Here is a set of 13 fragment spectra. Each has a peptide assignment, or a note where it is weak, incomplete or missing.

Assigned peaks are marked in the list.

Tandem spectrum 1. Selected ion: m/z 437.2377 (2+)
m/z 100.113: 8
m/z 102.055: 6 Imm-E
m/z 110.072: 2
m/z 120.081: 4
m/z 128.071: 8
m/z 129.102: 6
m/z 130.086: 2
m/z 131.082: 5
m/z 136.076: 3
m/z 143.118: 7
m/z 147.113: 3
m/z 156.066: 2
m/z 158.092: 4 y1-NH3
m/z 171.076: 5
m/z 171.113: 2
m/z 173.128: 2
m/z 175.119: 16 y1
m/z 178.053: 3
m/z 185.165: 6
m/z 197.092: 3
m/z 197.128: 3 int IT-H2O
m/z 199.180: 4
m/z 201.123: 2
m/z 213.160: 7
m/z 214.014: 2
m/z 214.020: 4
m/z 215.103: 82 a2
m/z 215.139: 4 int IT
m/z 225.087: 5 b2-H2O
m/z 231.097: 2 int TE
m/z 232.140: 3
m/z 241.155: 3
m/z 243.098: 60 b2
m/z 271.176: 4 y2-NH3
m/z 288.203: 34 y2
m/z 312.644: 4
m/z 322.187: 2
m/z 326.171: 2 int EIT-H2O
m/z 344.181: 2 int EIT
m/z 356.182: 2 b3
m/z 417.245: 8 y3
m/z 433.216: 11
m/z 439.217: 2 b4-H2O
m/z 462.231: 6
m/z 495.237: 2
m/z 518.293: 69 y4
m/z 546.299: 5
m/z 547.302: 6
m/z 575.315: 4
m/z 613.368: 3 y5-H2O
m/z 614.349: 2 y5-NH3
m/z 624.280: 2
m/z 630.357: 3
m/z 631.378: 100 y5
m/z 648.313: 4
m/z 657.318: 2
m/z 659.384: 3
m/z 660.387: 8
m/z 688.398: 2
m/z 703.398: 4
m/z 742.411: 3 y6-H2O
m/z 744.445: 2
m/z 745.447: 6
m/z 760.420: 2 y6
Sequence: [+26.0157]-SEITELR
Reliability: 0.75
Other contenders: none of these, 0.25

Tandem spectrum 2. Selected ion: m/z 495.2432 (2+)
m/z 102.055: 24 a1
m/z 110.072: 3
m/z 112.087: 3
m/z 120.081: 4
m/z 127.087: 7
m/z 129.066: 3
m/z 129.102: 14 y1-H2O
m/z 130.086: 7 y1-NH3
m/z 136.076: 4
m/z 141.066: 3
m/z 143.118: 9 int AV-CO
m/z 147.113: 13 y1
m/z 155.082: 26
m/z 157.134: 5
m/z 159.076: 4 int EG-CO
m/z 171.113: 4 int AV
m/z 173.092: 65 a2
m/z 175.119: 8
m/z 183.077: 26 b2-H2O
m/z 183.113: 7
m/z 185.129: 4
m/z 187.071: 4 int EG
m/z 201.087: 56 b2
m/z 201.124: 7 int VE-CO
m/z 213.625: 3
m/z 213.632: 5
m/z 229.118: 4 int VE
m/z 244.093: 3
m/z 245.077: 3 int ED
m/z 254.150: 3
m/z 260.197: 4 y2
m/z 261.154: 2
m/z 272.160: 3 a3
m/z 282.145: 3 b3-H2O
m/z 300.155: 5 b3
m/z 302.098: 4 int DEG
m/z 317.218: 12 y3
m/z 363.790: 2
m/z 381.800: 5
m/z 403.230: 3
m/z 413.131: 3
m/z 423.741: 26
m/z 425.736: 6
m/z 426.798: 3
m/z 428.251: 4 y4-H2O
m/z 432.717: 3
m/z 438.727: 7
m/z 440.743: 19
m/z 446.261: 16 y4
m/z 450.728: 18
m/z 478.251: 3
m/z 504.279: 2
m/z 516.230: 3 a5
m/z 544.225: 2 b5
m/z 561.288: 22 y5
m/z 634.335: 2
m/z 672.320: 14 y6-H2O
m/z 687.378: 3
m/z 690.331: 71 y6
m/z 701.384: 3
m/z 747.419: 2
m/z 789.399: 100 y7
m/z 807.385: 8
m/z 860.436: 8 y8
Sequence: [+42.0106]-SAVEDEGLK
Reliability: 0.85
Other contenders: none of these, 0.15

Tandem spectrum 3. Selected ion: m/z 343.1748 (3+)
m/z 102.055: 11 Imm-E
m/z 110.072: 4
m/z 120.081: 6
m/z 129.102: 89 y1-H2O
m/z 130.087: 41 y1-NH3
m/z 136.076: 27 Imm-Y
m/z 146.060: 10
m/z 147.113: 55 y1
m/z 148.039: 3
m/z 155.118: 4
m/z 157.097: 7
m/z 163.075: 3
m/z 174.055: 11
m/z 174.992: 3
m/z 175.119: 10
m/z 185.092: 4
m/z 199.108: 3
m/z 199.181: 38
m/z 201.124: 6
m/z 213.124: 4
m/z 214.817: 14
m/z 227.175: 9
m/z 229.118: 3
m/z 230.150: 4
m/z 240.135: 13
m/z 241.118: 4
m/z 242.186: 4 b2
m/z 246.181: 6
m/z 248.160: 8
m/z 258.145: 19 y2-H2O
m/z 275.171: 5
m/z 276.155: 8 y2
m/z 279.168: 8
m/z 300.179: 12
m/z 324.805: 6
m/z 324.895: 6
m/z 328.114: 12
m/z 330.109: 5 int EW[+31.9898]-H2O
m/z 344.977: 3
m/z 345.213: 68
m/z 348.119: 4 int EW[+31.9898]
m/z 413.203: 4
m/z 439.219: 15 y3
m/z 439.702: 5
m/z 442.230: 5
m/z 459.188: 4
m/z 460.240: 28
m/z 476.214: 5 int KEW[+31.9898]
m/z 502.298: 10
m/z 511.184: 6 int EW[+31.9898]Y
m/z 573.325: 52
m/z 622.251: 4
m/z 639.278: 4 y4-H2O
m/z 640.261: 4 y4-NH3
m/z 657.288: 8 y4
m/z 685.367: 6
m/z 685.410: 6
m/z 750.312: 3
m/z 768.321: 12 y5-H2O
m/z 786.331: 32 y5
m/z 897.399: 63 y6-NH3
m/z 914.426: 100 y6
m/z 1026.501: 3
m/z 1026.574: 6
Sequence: IKEW[+31.9898]YEK
Reliability: 0.90

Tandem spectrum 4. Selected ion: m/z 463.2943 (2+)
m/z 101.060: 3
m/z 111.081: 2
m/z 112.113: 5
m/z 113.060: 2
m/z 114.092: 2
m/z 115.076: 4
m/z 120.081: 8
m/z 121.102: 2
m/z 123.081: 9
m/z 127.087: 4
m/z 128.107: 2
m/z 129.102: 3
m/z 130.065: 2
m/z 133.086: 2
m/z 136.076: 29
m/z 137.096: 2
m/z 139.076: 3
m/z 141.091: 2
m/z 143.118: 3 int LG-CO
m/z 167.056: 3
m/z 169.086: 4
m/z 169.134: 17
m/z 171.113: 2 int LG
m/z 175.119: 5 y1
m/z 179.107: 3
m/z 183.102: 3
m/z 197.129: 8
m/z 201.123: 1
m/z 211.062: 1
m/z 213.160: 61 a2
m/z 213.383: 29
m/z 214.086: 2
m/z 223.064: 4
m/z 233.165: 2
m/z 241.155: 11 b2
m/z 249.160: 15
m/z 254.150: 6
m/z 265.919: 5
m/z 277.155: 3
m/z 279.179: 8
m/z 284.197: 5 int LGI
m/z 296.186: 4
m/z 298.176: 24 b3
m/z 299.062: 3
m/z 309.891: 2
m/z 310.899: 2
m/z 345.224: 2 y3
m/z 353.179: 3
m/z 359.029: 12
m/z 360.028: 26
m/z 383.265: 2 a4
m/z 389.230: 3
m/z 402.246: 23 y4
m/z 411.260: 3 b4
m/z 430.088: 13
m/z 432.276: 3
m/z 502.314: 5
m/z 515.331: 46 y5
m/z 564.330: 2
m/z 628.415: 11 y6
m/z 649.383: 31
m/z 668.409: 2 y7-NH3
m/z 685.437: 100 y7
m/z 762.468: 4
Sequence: [+26.0157]-TLGILGLGR
Reliability: 0.65
Other contenders: [+26.0157]-TLGIIGLGR, 0.20; none of these, 0.15
I/L variants: identical fragment masses.

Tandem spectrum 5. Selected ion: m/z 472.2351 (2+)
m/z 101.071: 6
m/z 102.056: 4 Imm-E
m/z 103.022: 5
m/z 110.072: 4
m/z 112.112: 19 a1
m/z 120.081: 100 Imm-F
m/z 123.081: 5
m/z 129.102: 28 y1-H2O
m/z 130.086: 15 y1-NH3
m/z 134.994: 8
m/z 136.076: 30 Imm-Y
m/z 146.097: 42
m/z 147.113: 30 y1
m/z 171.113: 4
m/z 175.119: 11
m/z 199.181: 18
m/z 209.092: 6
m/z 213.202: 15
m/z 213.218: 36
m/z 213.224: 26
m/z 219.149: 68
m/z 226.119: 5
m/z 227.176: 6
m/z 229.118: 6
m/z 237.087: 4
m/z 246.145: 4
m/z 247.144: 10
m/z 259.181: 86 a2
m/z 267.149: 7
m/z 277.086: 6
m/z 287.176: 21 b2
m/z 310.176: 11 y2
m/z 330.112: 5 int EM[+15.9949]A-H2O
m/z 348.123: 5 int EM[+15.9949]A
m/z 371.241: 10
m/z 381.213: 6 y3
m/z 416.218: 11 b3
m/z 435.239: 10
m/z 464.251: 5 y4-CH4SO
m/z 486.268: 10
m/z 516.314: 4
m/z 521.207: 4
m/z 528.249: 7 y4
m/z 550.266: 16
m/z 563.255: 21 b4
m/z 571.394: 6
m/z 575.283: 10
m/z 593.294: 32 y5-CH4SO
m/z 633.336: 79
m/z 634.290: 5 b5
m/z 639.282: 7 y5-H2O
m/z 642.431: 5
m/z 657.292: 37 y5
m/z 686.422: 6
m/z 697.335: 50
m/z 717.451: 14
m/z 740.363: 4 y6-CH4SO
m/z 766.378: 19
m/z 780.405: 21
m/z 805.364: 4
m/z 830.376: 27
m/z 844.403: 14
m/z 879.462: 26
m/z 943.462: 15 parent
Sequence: [+26.0157]-LFEM[+15.9949]AYK
Reliability: 0.35
Other contenders: none of these, 0.65

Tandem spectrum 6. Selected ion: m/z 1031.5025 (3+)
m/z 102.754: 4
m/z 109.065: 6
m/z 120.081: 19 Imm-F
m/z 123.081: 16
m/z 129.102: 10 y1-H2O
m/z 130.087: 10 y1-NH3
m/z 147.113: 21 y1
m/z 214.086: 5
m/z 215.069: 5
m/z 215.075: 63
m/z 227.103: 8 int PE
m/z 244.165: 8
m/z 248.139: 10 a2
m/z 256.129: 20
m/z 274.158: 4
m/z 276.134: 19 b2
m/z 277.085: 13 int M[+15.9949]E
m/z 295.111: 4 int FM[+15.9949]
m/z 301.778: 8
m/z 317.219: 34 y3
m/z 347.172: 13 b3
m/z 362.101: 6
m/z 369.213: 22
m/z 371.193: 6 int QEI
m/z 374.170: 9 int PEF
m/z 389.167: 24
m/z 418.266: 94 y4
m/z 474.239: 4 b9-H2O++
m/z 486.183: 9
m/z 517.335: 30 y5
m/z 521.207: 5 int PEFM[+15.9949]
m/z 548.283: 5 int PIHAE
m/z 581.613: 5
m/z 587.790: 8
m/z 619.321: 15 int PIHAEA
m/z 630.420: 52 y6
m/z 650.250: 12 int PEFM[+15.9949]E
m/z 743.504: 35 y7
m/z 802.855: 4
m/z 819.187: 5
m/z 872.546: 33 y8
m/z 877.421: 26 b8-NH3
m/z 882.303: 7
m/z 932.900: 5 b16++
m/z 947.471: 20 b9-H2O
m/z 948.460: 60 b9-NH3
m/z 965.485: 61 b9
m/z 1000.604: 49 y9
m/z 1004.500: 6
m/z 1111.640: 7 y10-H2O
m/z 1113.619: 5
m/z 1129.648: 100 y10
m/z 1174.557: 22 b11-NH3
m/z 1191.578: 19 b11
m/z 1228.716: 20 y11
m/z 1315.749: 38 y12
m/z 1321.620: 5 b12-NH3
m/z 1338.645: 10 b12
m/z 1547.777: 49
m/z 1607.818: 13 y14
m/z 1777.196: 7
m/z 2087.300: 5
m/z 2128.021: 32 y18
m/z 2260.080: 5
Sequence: QFAPIHAEAPEFM[+15.9949]EM[+31.9898]SVEQEILVTGIK
Reliability: 0.85
Other contenders: none of these, 0.15

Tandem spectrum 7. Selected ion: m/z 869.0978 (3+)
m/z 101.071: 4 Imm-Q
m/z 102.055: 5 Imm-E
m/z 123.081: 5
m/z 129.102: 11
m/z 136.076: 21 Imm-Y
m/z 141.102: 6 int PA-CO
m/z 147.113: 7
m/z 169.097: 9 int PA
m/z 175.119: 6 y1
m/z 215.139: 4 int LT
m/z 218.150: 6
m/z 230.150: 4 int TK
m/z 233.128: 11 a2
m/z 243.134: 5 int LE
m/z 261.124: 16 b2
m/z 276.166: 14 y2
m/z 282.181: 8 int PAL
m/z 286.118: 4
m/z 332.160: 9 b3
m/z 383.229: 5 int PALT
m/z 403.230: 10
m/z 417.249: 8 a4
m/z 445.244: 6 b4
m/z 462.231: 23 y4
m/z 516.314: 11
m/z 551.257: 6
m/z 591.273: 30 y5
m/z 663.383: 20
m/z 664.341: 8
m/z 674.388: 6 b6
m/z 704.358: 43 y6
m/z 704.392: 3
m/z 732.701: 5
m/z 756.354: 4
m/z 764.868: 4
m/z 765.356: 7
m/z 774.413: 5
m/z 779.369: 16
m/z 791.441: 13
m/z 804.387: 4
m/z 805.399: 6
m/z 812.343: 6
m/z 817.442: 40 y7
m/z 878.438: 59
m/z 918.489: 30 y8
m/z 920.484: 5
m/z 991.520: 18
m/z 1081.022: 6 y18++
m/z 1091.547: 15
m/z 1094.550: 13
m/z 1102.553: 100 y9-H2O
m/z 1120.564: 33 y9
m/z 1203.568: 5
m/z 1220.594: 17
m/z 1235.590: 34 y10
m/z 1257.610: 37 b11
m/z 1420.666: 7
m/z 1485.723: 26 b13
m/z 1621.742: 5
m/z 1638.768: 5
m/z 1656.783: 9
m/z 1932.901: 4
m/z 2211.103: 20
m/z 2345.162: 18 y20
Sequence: YPALTKPENQDIDW[+15.9949]TLLEGETR
Reliability: 0.90

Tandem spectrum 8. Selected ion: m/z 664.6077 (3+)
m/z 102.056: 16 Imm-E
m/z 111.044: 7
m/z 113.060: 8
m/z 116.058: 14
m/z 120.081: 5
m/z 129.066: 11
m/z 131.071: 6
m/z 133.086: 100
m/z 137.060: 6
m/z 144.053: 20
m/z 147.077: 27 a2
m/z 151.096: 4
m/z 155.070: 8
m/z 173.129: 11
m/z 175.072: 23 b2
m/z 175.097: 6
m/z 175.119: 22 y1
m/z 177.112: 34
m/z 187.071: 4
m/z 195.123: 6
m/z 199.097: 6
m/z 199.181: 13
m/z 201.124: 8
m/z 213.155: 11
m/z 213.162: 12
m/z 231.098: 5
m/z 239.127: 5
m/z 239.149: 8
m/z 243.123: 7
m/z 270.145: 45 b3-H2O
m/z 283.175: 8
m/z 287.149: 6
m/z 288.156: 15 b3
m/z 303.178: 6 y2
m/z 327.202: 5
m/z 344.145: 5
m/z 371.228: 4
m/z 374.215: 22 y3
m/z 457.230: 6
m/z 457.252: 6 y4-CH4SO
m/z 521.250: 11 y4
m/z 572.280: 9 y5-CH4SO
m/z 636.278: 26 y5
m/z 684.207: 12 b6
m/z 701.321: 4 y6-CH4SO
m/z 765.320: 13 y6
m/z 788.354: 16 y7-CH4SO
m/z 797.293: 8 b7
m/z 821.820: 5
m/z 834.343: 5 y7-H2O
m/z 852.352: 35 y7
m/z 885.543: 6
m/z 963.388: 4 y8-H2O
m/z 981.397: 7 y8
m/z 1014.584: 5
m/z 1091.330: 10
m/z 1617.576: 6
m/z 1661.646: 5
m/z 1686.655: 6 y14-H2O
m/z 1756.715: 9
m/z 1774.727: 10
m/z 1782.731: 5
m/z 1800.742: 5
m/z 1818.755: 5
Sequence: SSLLDDLLTESEDM[+15.9949]AQR and an iron(III) ion in place of three protons (+52.911 Da), position not fixed by the fragments
Reliability: 0.90

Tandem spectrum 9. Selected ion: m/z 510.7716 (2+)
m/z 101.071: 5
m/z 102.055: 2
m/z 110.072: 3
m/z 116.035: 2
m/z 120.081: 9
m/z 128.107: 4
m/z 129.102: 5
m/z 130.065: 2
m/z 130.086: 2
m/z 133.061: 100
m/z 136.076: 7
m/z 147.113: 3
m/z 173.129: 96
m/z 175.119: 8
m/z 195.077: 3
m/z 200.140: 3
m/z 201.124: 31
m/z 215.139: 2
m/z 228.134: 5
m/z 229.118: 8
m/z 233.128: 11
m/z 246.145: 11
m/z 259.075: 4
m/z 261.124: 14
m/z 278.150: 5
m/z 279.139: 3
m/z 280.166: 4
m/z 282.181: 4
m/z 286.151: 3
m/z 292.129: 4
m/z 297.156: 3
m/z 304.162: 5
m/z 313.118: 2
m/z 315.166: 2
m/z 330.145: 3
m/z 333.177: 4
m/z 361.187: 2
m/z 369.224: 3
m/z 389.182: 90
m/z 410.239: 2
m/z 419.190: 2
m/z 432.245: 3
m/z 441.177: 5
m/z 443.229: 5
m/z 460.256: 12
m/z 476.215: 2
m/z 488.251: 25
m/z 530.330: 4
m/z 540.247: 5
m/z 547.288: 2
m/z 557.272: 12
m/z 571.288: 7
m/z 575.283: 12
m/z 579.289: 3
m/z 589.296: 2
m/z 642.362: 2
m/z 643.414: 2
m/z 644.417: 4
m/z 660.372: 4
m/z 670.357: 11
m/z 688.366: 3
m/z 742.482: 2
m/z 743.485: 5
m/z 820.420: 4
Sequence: unassigned

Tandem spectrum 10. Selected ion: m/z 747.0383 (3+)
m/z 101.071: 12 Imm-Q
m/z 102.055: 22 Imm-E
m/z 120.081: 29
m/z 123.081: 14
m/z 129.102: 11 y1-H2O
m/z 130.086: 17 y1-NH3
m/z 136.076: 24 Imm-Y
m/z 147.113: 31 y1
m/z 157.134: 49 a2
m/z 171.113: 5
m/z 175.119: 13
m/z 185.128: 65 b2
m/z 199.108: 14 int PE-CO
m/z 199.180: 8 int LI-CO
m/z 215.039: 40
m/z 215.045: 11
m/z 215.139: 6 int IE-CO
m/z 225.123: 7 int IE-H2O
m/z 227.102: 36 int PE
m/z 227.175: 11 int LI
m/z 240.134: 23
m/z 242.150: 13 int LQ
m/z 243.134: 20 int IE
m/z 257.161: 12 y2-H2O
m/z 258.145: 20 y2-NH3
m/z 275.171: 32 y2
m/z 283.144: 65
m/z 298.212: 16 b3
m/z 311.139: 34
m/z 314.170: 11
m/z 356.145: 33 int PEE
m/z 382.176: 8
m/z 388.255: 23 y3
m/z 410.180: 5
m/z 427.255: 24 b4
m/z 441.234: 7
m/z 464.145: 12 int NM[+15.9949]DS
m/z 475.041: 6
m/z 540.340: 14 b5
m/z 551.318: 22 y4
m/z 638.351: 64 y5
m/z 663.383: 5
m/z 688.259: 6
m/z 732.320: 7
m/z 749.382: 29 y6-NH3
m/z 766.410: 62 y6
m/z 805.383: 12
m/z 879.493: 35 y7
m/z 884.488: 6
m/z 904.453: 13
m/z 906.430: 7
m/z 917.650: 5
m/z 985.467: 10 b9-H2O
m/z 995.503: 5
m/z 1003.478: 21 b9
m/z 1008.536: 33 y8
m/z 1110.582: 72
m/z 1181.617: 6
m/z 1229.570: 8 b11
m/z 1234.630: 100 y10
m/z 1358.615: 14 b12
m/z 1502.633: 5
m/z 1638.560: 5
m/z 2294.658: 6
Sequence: ALIELNM[+15.9949]DSPEELQSYIQK at M+2
Reliability: 0.99

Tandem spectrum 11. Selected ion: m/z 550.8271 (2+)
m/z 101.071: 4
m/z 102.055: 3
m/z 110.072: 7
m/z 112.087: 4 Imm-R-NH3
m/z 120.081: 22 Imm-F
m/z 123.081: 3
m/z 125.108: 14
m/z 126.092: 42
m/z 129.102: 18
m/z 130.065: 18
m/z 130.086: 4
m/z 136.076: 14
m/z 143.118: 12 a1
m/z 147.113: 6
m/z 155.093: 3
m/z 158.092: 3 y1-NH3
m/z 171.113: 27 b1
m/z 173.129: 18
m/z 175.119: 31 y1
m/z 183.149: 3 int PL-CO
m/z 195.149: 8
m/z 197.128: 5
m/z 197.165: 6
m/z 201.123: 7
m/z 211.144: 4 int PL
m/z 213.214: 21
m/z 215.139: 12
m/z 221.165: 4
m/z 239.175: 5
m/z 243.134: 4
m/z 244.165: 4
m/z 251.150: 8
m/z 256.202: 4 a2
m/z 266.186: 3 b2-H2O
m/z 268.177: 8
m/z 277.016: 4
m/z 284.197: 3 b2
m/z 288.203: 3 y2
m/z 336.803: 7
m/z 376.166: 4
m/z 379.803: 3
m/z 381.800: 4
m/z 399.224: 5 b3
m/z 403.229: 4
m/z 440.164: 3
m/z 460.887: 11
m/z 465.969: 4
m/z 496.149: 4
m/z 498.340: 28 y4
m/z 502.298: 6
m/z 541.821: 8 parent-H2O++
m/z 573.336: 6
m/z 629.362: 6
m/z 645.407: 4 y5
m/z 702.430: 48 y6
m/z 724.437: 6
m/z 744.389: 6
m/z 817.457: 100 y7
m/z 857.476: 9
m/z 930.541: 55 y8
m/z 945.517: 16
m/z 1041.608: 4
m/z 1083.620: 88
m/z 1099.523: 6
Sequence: [+42.0106]-KLDGFPLLR
Reliability: 0.90

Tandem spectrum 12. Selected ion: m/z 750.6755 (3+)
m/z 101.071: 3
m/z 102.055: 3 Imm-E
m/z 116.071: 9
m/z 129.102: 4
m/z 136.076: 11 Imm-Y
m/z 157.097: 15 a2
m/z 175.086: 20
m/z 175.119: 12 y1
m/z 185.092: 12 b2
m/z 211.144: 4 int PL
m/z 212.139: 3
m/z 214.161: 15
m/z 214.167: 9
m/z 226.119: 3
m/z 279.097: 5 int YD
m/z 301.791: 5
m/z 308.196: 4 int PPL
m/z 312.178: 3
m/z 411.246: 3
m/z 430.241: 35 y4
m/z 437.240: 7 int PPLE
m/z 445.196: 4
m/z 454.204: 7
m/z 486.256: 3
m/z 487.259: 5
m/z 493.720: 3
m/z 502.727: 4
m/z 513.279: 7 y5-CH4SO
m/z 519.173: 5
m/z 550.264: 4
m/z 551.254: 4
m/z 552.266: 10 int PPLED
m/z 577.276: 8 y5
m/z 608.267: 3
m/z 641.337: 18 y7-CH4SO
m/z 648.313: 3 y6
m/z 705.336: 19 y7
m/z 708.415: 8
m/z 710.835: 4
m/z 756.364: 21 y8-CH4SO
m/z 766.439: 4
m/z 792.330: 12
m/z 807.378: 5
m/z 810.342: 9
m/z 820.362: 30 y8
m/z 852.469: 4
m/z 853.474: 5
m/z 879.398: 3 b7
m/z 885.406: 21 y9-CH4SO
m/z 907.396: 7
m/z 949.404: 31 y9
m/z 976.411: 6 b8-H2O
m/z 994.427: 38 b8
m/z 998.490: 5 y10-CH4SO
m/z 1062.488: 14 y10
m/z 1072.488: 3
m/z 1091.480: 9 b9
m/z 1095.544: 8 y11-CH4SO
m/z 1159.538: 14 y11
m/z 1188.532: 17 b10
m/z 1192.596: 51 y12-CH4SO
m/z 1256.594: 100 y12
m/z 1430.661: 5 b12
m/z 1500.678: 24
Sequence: SPW[+15.9949]SNKYDPPLEDGAM[+15.9949]PSAR
Reliability: 0.70
Other contenders: none of these, 0.30

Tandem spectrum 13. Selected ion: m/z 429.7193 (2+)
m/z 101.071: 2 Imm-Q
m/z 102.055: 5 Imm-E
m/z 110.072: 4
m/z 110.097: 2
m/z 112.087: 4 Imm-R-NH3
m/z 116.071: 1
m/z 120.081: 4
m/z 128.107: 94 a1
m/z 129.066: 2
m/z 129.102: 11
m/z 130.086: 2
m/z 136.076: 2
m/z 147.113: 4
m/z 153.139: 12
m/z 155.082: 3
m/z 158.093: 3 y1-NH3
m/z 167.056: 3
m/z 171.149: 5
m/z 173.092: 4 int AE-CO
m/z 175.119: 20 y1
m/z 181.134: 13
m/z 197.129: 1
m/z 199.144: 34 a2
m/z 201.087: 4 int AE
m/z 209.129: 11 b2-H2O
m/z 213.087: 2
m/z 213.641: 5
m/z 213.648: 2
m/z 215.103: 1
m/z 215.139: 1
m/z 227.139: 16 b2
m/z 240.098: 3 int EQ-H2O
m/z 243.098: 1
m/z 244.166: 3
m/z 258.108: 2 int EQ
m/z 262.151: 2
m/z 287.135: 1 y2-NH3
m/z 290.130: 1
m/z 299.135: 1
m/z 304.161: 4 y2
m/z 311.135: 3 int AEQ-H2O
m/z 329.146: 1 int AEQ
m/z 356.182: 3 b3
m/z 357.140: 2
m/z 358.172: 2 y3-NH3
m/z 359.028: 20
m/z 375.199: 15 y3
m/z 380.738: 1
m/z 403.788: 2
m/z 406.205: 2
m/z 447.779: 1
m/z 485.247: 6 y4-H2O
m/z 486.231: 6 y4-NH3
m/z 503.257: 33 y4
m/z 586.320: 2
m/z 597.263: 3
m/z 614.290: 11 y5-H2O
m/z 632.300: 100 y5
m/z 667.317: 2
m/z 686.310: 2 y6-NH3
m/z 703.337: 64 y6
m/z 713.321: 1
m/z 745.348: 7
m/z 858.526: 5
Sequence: [+42.0106]-LAEQAER
Reliability: 0.85
Other contenders: none of these, 0.15

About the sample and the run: The material is from Homo sapiens. The digest was prepared with trypsin. The experiment used Q Exactive HF as its mass spectrometer. Peaks come from MaxQuant's processed lists, in which most multiply charged fragments are given as 1+.